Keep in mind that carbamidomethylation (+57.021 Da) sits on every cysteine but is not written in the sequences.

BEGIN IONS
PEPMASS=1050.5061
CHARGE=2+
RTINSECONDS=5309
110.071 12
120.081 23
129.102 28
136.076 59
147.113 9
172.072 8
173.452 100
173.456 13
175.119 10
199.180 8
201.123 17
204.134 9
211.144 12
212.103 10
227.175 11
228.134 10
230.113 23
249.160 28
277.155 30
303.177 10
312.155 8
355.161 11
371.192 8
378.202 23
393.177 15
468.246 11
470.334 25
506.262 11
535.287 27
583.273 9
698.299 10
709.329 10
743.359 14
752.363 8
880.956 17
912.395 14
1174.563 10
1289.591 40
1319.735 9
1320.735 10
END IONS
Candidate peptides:
- YLTPEQIDDVDITQYLSS: 60%
Ions assigned: b2 at 277.155, b3 at 378.202, b10 at 1174.563, b11 at 1289.591, a2 at 249.160, int(PEQ) at 355.161, int(EQI) at 371.192, int(TQY) at 393.177, int(PEQI) at 468.246, int(ITQY) at 506.262, int(PEQID) at 583.273, int(PEQIDD) at 698.299, imm Y at 136.076

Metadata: Species listed for the study: Sulfurospirillum multivorans and Sulfurospirillum cavolei NBRC 109482. Sample conditions: material: cells; extract: crude extract, short SDS gel cleanup. The digest was prepared with trypsin. Instrument = Orbitrap Fusion; fragmentation = HCD.